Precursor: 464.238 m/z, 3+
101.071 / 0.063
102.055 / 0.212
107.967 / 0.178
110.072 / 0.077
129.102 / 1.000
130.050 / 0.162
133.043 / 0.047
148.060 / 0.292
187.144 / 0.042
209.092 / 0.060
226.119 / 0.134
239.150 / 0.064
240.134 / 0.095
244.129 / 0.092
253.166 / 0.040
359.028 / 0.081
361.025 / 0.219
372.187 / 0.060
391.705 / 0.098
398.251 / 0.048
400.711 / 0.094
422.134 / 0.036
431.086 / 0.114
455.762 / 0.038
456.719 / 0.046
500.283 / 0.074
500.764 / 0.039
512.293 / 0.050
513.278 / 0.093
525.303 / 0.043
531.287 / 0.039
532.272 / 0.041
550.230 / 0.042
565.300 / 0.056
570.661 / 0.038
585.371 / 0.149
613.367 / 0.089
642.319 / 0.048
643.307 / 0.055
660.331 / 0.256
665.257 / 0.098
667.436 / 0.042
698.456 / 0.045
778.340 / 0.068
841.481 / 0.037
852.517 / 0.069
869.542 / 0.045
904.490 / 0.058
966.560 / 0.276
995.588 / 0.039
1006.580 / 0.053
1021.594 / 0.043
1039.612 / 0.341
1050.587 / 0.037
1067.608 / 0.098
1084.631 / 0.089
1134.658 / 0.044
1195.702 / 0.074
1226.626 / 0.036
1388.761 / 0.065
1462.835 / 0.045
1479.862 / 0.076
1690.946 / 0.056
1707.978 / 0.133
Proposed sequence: DKQKILDKC(cam)NE (secure, 99%)
Modified residues: carbamidomethylation on C9
Elemental formula: C57H99N17O21S
Share of listed intensity explained: 27%
Cleavages seen: 9 of 10
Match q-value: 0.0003
Source protein: Heat shock cognate 71 kDa protein (HSPA8, P11142)
Position in protein: 566-576
Order not fixed by the main ion series: D1-K2
Identified fragments: {"148.060": "y1", "102.055": "imm E", "130.050": "y1-H2O", "585.371": "a5", "226.119": "b2-H2O", "665.257": "y5", "244.129": "b2", "613.367": "b5", "500.283": "b4", "778.340": "y6", "101.071": "imm Q", "372.187": "b3", "565.300": "b9²⁺", "133.043": "imm C(cam)", "550.230": "y4", "841.481": "b7", "422.134": "y3", "1226.626": "b10-NH3"}

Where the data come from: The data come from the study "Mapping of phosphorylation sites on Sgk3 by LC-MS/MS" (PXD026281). Sample source (organism): Homo sapiens. Experimental condition: strain: HEK 293T cells (expression host); material: purified recombinant Sgk3 protein; extract: GluC digest. Digestion was done with Glu-C. Spectrometer: Q Exactive. Fragments with a clear isotope pattern were recalculated as singly charged ions.